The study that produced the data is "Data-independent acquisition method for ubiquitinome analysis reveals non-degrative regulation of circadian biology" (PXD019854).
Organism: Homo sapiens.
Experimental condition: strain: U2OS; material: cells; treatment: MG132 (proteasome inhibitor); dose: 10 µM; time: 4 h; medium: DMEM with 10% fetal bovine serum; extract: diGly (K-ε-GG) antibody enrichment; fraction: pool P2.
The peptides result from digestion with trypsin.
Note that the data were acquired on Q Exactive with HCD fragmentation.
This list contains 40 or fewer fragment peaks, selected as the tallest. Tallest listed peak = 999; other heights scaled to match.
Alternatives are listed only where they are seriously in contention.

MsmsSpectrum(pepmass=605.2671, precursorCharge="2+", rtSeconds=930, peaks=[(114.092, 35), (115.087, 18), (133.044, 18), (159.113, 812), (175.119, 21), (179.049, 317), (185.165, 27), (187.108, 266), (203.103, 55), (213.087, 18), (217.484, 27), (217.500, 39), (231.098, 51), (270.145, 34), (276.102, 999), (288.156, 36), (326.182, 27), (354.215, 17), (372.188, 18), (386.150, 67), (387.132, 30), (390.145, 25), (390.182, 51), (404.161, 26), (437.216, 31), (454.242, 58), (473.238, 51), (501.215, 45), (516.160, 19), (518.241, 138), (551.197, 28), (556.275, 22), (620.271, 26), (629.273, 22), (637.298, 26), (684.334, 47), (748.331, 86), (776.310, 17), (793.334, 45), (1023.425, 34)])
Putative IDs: {"SVTEK[GG]M[Oxidation]QPC[Carbamidomethyl]": "99%"}
Modifications: a diglycine remnant of ubiquitin on K5, oxidation on M6 and carbamidomethylation on C9; Intensity explained: 84%; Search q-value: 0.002; Organism: Homo sapiens; Neutral mass: 1208.520 Da; Stretches of unproven order: S1-V2
Fragment ions: 133.04 immonium C(cam), 159.11 a2+, 179.05 y1+, 187.11 b2+, 203.10 internal TE-CO, 213.09 internal TE-H2O, 231.10 internal TE, 270.15 b3-H2O+, 276.10 y2+, 288.16 b3+, 372.19 internal EK[GG], 386.15 y3-H2O+, 387.13 y3-NH3+, 390.18 internal K[GG]M[Oxidation], 404.16 y3+, 473.24 internal TEK[GG], 518.24 internal K[GG]M[Oxidation]Q, 551.20 y4+, 620.27 internal TEK[GG]M[Oxidation], 776.31 y5-NH3+, 793.33 y5+, 1023.43 y7+